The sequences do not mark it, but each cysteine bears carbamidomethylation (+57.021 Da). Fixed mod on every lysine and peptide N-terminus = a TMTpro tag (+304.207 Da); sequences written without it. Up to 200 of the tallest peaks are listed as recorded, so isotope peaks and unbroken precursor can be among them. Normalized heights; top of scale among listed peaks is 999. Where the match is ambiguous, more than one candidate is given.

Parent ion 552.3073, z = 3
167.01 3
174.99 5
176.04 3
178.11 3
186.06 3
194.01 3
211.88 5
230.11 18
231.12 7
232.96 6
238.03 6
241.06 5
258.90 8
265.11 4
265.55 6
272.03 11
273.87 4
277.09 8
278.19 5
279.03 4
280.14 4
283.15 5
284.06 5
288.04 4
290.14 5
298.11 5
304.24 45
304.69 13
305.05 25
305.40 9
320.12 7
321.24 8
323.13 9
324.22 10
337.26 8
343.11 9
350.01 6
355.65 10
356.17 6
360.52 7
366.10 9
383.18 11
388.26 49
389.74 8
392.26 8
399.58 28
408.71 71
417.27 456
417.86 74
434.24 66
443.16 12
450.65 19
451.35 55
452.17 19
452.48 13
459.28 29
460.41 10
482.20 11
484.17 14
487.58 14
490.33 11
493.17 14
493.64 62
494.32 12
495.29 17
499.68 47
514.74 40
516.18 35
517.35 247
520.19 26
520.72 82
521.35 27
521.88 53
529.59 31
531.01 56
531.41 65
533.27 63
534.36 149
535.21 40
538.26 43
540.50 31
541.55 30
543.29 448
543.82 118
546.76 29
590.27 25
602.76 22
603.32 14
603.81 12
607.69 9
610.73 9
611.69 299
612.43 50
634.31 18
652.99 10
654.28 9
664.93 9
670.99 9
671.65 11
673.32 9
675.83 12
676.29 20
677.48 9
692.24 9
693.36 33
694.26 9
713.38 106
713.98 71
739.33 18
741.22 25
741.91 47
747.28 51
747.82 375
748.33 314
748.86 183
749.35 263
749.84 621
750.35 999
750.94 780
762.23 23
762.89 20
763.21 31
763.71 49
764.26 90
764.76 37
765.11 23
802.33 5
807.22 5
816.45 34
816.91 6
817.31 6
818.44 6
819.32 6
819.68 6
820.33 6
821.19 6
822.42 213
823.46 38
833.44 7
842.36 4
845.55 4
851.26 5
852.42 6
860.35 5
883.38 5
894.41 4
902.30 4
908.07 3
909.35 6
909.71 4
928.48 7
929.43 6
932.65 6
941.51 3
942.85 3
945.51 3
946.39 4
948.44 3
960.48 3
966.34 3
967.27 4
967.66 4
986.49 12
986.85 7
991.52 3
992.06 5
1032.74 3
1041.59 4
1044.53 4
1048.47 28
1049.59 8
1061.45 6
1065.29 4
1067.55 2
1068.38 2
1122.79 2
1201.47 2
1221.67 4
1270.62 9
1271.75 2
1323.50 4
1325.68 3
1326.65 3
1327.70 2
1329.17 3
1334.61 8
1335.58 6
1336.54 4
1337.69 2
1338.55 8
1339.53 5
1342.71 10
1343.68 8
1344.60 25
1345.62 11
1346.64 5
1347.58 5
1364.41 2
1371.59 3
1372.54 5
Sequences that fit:
- EVCEPERK: 0.90
PTMs: only the fixed ones
Elemental formula: C58[13C]14H121N15[15N]4O22S
Precursor error: -0.3 ppm
Bond coverage: 6 of 7
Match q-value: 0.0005
Protein's organism: Streptomyces formicae
Measured neutral mass: 1653.900 Da
Residues the ladder does not order: P5-E6
Labelled peaks: 417.27 = y(4)++ | 611.69 = y(7)++ | 822.42 = b(4)+ | 533.27 = b(2)+ | 451.35 = y(1)+ | 304.24 = y(2)++ | 823.46 = b(4)+ iso1 | 693.36 = b(3)+ | 1048.47 = b(6)+ | 452.17 = y(1)+ iso1 | 694.26 = b(3)+ iso1 | 1049.59 = b(6)+ iso1

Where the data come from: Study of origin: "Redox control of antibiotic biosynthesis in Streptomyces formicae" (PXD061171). The sample is from Streptomyces formicae. Sample details: material: whole-cell biomass; medium: SFM agar; time: 5 days growth. Digestion protease: trypsin. Measured on Orbitrap Eclipse (CID). Fragment masses are of low resolution, good to about 0.5 m/z.